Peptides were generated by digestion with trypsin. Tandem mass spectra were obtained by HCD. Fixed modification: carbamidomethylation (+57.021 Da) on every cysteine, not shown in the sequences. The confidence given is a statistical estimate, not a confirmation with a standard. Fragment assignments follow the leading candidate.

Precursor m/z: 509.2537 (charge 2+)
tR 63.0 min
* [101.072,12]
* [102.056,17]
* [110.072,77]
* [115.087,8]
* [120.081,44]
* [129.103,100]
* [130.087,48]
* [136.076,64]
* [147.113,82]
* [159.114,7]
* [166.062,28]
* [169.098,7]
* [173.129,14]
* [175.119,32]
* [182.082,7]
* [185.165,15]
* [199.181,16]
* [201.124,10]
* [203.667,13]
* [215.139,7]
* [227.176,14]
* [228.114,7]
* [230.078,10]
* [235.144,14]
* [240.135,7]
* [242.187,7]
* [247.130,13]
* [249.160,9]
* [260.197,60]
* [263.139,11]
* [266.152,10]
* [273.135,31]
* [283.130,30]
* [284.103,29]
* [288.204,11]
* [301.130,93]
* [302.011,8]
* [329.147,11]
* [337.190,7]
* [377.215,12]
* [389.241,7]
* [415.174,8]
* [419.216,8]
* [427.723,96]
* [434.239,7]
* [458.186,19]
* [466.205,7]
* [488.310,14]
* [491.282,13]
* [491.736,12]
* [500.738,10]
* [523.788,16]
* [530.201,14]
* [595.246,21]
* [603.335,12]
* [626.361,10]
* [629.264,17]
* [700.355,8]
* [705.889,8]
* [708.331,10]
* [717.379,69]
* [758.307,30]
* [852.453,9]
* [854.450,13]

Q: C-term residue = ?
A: Lysine (K).

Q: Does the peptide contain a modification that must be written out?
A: No, none to report.

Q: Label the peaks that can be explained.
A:
- 147.11: y(1) +K
- 260.20: y(2) +L
- 389.24: y(3) +E
- 488.31: y(4) +V
- 603.34: y(5) +D
- 717.38: y(6) +N
- 427.72: y(7)++ +H
- 301.13: b(2) +YH
- 415.17: b(3) +N
- 530.20: b(4) +D
- 629.26: b(5) +V
- 758.31: b(6) +E
- 129.10: y(1)-H2O
- 130.09: y(1)-NH3
- 242.19: y(2)-H2O
- 700.36: y(6)-NH3
- 273.14: a(2)
- 500.74: precursor-NH3++
- 230.08: internal ND
- 329.15: internal NDV
- 458.19: internal NDVE
- 466.21: internal HNDV
- 102.06: immonium E
- 110.07: immonium H
- 136.08: immonium Y

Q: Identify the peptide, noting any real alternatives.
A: YHNDVELK [high]